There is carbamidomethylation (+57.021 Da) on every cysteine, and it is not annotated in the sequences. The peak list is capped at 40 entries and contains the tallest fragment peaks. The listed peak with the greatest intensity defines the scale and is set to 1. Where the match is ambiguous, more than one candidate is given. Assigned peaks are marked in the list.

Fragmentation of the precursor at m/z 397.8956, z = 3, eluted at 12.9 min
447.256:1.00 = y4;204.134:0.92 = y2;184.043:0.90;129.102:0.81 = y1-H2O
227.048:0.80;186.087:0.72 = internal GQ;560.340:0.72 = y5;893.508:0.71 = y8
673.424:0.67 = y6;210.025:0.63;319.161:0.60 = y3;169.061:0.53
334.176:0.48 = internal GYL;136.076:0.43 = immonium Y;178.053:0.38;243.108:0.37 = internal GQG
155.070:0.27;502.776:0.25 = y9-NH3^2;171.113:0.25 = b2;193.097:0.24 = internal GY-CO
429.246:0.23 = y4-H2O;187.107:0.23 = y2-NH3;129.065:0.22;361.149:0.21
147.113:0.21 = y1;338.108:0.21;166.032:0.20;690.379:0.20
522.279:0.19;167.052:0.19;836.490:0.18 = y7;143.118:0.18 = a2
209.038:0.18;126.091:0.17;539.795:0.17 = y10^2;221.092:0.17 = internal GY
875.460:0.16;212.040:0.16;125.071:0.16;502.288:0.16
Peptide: IGQGYLIKDGK - 99%
Calculated mass: 1190.6659 Da | Mass error: -0.8 ppm | Matched intensity: 62% | Bond coverage: 10 of 10 | Source protein: Large ribosomal subunit protein uL3 (Rpl3, P27659) | Residues: 287-297 | Species: Mus musculus | Precursor neutral mass: 1190.665 Da

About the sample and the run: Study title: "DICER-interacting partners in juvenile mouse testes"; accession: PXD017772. The material is from Mus musculus. Experimental condition: material: testis lysate; time: 17-18 days postpartum; treatment: anti-DICER immunoprecipitation; extract: immunoprecipitate, on-bead trypsin digest. Protease used: trypsin. Fragmentation by HCD; spectra measured on Q Exactive HF-X.